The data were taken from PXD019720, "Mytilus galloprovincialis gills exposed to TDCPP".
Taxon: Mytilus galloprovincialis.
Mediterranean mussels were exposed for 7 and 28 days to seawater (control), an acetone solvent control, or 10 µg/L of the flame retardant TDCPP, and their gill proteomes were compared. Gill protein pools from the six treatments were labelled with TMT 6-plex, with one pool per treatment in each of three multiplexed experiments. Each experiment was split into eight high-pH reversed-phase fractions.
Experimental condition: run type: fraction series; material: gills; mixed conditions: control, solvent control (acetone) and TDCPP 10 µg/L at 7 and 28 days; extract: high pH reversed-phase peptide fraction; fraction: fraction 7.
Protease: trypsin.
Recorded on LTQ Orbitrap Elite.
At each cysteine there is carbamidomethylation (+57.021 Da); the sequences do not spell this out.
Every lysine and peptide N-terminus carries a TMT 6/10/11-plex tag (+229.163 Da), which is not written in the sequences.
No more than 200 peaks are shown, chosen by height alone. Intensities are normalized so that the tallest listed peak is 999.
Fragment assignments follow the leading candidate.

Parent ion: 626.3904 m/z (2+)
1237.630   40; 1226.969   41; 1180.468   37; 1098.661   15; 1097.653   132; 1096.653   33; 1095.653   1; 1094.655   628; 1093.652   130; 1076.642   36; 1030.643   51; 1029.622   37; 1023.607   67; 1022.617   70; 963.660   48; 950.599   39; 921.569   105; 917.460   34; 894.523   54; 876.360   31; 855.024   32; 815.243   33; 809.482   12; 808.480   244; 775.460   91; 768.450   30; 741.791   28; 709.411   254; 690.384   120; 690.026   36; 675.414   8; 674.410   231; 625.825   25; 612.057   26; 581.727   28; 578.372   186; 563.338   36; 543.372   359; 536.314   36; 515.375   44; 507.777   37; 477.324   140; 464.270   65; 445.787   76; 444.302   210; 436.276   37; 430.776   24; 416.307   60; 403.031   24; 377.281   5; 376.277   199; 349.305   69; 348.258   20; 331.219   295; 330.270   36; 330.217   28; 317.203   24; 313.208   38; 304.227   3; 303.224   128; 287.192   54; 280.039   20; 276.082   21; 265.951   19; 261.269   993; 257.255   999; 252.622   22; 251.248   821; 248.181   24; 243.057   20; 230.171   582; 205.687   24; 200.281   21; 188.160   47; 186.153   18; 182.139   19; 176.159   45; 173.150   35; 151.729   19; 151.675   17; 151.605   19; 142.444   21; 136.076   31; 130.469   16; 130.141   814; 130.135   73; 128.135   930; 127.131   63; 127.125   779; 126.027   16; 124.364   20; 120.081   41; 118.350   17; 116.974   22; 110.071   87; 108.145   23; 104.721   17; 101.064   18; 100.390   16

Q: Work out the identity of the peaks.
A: y1+ +K 376.277 | y2+ +T 477.324 | y3+ +T 578.372 | y4+ +M 709.411 | y5+ +V 808.480 | y6+ +I 921.569 | b1+ +T 331.219 | b2+ +I 444.302 | b3+ +V 543.372 | b4+ +M 674.410 | b5+ +T 775.460 | a1+ 303.224 | a2+ 416.307 | a3+ 515.375 | intact tag 230.171 | reporter 127.125 | reporter 127.131 | reporter 128.135 | reporter 130.135 | reporter 130.141 | a1+ isotope 304.227 | y1+ isotope 377.281 | b4+ isotope 675.414 | y5+ isotope 809.482

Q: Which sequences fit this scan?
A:
* TIVMTTK, probability 99%

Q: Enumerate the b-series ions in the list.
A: b1, b2, b3, b4 and b5.